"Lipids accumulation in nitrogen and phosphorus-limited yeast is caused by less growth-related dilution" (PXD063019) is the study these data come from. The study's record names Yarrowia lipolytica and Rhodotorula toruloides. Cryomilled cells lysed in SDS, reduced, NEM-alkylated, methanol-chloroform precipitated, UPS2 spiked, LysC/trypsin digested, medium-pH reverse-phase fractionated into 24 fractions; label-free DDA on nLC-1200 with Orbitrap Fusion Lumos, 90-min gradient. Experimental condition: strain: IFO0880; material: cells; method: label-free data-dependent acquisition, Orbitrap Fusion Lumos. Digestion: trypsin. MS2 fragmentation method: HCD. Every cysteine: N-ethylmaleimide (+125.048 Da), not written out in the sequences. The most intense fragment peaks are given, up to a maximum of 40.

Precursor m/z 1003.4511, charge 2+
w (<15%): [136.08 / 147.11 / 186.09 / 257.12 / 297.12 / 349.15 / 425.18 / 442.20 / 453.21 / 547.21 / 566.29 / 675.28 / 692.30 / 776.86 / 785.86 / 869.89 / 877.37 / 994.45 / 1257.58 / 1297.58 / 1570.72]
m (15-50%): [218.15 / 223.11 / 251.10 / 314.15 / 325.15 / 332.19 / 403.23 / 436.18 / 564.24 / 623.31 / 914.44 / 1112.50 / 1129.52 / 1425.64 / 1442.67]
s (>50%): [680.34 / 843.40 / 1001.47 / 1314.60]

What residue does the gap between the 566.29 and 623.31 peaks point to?
The gap is 57.02, which matches glycine (G), residue mass 57.02.

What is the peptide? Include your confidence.
SYGQQQGQQSAYGGYANAK
Estimated confidence: secure

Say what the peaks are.
- 136.08: imm(Y)
- 147.11: y1
- 186.09: internal-GQ
- 218.15: y2
- 223.11: a2
- 251.10: b2
- 257.12: internal-QQ
- 314.15: internal-GQQ
- 332.19: y3
- 349.15: internal-YGQ
- 403.23: y4
- 436.18: b4
- 442.20: internal-GQQQ
- 547.21: b5-NH3
- 564.24: b5
- 566.29: y5
- 623.31: y6
- 675.28: b6-NH3
- 680.34: y7
- 692.30: b6
- 776.86: y15-H2O(2+)
- 785.86: y15(2+)
- 843.40: y8
- 869.89: y17-NH3(2+)
- 877.37: b8
- 914.44: y9
- 994.45: prec-H2O(2+)
- 1001.47: y10
- 1112.50: y11-NH3
- 1129.52: y11
- 1257.58: y12
- 1297.58: y13-NH3
- 1314.60: y13
- 1425.64: y14-NH3
- 1442.67: y14
- 1570.72: y15

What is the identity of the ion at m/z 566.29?
That peak, m/z 566.29, is y5: the last 5 residues (YANAK), charge 1+.